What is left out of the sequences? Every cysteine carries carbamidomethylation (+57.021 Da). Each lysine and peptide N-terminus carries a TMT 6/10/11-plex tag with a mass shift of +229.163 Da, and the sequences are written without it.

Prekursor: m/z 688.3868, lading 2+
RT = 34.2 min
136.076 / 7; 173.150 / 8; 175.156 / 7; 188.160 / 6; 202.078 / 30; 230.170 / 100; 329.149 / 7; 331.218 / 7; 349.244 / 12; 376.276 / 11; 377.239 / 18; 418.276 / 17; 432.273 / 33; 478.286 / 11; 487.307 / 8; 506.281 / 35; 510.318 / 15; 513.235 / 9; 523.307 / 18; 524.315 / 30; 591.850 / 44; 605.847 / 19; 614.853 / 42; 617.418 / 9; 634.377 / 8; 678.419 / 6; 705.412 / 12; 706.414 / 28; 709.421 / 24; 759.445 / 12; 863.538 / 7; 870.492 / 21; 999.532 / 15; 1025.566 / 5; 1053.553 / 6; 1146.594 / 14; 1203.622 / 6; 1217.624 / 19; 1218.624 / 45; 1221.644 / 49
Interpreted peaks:
* 136.076 = immonium Y
* 230.170 = intact tag
* 329.149 = y2
* 349.244 = a1
* 377.239 = b1
* 478.286 = a2
* 506.281 = b2
* 513.235 = y4
* 524.315 = b5²⁺
* 605.847 = b6²⁺
* 705.412 = internal KPSY
* 863.538 = b3
* 870.492 = y5
* 999.532 = y6
Putative peptide: FEKPSYF, 98%
PTMs: only the fixed ones
Molecular formula: C62[13C]8H100N10[15N]2O16
Precursor error: +0.1 ppm
Intensity explained: 39%
Backbone bonds with an ion: 5 of 6
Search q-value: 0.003
Residues whose order the peaks leave open: P4-S5

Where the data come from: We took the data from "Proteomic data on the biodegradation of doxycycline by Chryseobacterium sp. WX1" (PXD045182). This one is from Chryseobacterium sp. P567. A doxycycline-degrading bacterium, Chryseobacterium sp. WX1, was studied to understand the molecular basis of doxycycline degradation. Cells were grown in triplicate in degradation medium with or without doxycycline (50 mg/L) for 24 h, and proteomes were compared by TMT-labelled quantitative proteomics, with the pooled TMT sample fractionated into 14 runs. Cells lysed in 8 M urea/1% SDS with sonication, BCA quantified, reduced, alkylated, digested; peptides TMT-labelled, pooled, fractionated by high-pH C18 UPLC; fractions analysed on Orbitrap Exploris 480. Sample conditions: strain: WX1; material: cells; time: 24 h; medium: doxycycline degradation medium. Digestion enzyme: trypsin. For these measurements the instrument was Orbitrap Exploris 480 and fragmentation was done by HCD.